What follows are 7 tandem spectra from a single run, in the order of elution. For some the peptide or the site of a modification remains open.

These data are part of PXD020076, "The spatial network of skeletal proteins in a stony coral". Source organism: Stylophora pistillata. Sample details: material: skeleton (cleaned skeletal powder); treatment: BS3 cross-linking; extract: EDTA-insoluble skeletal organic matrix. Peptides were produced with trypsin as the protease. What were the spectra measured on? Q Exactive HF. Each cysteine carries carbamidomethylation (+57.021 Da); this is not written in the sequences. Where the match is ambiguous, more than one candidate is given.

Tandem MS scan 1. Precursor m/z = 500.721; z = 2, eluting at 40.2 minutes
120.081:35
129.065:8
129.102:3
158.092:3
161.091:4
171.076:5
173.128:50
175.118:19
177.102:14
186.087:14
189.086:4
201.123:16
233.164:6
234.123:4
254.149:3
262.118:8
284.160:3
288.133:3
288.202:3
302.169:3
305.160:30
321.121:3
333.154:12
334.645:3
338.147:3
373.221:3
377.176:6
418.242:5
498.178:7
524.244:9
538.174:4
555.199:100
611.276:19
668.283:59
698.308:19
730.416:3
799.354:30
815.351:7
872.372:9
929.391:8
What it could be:
- AGGFM[+15.9949]AGMSR - 55%
- AGGFMAGM[+15.9949]SR - 40%
The fragments leave the site open.
Species: Stylophora pistillata
Identified fragments (top candidate):
m/z 175.118: y1
m/z 668.283: y6
m/z 334.645: y6 2+
m/z 815.351: y7
m/z 872.372: y8
m/z 929.391: y9
m/z 129.065: b2
m/z 186.087: b3
m/z 333.154: b4
m/z 158.092: a3
m/z 305.160: a4
m/z 262.118: internal GGF
m/z 120.081: F immonium

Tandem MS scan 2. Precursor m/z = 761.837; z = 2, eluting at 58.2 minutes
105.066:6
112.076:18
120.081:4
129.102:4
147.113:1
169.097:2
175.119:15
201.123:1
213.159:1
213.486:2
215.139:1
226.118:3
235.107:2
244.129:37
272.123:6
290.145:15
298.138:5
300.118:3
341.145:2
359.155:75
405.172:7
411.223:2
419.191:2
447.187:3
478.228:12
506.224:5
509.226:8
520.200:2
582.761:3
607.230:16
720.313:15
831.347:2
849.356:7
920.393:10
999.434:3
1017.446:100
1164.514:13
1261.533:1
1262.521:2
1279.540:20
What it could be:
- SK[+27.9949]DFPAEISDDDR - 85%
- something unlisted - 15%
Modifications: formylation on K2; Calculated mass: 1521.6583 Da; Matched intensity: 90%; Species: Stylophora pistillata
Identified fragments:
m/z 175.119: y1
m/z 290.145: y2
m/z 405.172: y3
m/z 520.200: y4
m/z 607.230: y5
m/z 720.313: y6
m/z 849.356: y7
m/z 920.393: y8
m/z 1017.446: y9
m/z 509.226: y9 2+
m/z 1164.514: y10
m/z 582.761: y10 2+
m/z 1279.540: y11
m/z 244.129: b2
m/z 359.155: b3
m/z 506.224: b4
m/z 831.347: y7-H2O
m/z 999.434: y9-H2O
m/z 1261.533: y11-H2O
m/z 1262.521: y11-NH3
m/z 226.118: b2-H2O
m/z 341.145: b3-H2O
m/z 478.228: a4
m/z 169.097: internal PA
m/z 201.123: internal IS
m/z 272.123: internal K[+27.9949]D
m/z 298.138: internal PAE
m/z 411.223: internal PAEI
m/z 419.191: internal K[+27.9949]DF
m/z 120.081: F immonium

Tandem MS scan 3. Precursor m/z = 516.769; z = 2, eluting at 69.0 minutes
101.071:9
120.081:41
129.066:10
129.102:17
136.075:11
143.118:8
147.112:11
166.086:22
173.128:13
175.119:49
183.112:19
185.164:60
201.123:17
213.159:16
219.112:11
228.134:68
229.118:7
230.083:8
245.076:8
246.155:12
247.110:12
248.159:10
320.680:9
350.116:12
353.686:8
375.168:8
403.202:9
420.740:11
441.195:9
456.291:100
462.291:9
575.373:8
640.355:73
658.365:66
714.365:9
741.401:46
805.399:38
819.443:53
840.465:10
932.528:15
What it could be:
- GAVM[+15.9949]W[+15.9949]PLAR - 75%
- something unlisted - 25%
Identified fragments:
m/z 175.119: y1
m/z 246.155: y2
m/z 456.291: y4
m/z 658.365: y5
m/z 805.399: y6
m/z 403.202: y6 2+
m/z 129.066: b2
m/z 228.134: b3
m/z 375.168: b4
m/z 741.401: y6-CH4SO
m/z 840.465: y7-CH4SO
m/z 101.071: a2

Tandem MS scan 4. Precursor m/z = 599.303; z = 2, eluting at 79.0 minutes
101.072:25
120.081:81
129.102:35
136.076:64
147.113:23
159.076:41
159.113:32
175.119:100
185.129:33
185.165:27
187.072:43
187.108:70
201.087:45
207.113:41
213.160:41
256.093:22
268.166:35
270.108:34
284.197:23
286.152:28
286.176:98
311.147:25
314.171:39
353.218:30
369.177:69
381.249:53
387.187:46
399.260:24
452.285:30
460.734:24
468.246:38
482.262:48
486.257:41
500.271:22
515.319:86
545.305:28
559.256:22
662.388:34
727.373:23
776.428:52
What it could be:
- GESFNFPTGIK as its M+1 isotope - 99%
Modifications: none; Calculated mass: 1195.5873 Da; Matched intensity: 25%; Species: Stylophora pistillata
Identified fragments:
m/z 147.113: y1
m/z 515.319: y5
m/z 662.388: y6
m/z 776.428: y7
m/z 187.072: b2
m/z 129.102: y1-H2O
m/z 256.093: b3-H2O
m/z 159.076: a2
m/z 120.081: F immonium

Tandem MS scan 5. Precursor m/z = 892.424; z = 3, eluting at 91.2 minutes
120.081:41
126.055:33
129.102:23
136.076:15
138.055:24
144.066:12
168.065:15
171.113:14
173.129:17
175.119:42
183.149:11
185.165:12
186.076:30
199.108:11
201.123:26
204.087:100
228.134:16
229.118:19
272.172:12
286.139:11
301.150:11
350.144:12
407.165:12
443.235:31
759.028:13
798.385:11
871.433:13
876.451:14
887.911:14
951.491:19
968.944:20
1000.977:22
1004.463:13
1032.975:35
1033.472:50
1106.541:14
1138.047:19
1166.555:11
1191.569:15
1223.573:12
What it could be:
- LN[+0.9840]GGGPLGAYNENYM[+15.9949]AFTLDEVRR as its M+1 isotope - 90%
Modifications: deamidation on N2 and oxidation on M15; Calculated mass: 2673.2493 Da; Matched intensity: 41%; Species: Stylophora pistillata
Identified fragments:
m/z 175.119: y1
m/z 968.944: y15 2+
m/z 1004.463: y16 2+
m/z 1032.975: y17 2+
m/z 1138.047: y19 2+
m/z 1166.555: y20 2+
m/z 1223.573: y22 2+
m/z 229.118: b2
m/z 286.139: b3
m/z 1000.977: y17-CH4SO 2+
m/z 1191.569: y22-CH4SO 2+
m/z 201.123: a2
m/z 120.081: F immonium
m/z 136.076: Y immonium
m/z 1033.472: y17 2+ isotope

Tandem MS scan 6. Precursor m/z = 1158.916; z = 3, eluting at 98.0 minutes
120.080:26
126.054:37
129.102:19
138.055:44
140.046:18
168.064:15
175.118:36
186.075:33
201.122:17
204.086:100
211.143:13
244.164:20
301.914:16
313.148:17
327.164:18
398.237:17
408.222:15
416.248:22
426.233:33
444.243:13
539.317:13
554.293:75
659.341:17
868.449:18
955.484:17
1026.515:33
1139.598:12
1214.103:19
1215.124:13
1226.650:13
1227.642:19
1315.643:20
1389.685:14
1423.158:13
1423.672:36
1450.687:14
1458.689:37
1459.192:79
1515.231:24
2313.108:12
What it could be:
- VGSSIIATDSDGSQRPEGQVVYSIASGSGLPYFK as its M+2 isotope - 90%
Modifications: none; Calculated mass: 3471.7158 Da; Matched intensity: 52%; Species: Stylophora pistillata
Identified fragments:
m/z 554.293: y4
m/z 868.449: y8
m/z 955.484: y9
m/z 1026.515: y10
m/z 1139.598: y11
m/z 1226.650: y12
m/z 1389.685: y13
m/z 1214.103: y23 2+
m/z 1423.158: y27 2+
m/z 1458.689: y28 2+
m/z 1515.231: y29 2+
m/z 444.243: b5
m/z 313.148: b4-H2O
m/z 426.233: b5-H2O
m/z 539.317: b6-H2O
m/z 129.102: a2
m/z 416.248: a5
m/z 120.080: F immonium
m/z 1423.672: y27 2+ isotope
m/z 1459.192: y28 2+ isotope

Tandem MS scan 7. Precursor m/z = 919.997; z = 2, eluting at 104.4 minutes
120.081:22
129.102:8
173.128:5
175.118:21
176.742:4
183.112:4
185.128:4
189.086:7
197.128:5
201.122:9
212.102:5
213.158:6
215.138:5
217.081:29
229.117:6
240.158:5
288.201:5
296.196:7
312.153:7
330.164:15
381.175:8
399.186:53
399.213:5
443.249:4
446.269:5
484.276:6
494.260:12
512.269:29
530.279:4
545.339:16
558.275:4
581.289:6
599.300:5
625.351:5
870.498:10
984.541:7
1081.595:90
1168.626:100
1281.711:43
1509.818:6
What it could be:
- SELS[+27.9949]IISPNPLDVISAR - 40%
- SELSIIS[+27.9949]PNPLDVISAR - 10%
- something unlisted - 50%
The fragments leave the site open.
Identified fragments (top candidate):
m/z 175.118: y1
m/z 446.269: y4
m/z 545.339: y5
m/z 870.498: y8
m/z 984.541: y9
m/z 1081.595: y10
m/z 1168.626: y11
m/z 1281.711: y12
m/z 1509.818: y14
m/z 217.081: b2
m/z 330.164: b3
m/z 558.275: b5
m/z 312.153: b3-H2O
m/z 189.086: a2
m/z 530.279: a5
m/z 173.128: internal IS-CO
m/z 183.112: internal IS-H2O
m/z 201.122: internal IS
m/z 212.102: internal PN
m/z 213.158: internal VI
m/z 229.117: internal LS[+27.9949]
m/z 625.351: internal PLDVIS